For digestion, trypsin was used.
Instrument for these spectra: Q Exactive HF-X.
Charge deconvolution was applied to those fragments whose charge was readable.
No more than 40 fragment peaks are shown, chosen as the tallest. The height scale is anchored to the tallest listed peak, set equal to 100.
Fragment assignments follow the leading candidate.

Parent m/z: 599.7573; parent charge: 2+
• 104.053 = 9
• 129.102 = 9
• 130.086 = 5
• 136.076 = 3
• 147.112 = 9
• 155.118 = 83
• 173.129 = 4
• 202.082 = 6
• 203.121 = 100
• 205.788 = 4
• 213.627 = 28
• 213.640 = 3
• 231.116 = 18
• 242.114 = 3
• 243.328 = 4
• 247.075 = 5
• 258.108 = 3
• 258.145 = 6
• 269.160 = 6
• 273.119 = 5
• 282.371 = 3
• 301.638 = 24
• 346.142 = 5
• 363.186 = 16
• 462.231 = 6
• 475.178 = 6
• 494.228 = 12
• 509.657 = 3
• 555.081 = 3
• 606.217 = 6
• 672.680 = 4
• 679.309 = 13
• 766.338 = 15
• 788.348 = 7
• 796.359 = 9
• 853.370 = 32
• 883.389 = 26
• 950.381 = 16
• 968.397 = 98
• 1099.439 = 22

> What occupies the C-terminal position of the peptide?
Lysine [K].

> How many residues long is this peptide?
Number of residues: 11.

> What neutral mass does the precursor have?
The value is 1197.500 Da, the product of (m/z − 1.00728) and 2.

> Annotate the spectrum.
y1 +K at 147.112, y3 +SE at 363.186, y4 +M at 494.228, y6 +GQ at 679.309, y7 +S at 766.338, y8 +S at 853.370, y9 +D at 968.397, y10 +M at 1099.439, b2 +VM at 231.116, b3 +D at 346.142, y1-H2O at 129.102, y1-NH3 at 130.086, y2-H2O at 258.145, y9-H2O at 950.381, a2 at 203.121, internal MD at 247.075, internal SGQ at 273.119, immonium M at 104.053

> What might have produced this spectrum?
VMDSSGQMSEK
Confidence: very high, 99%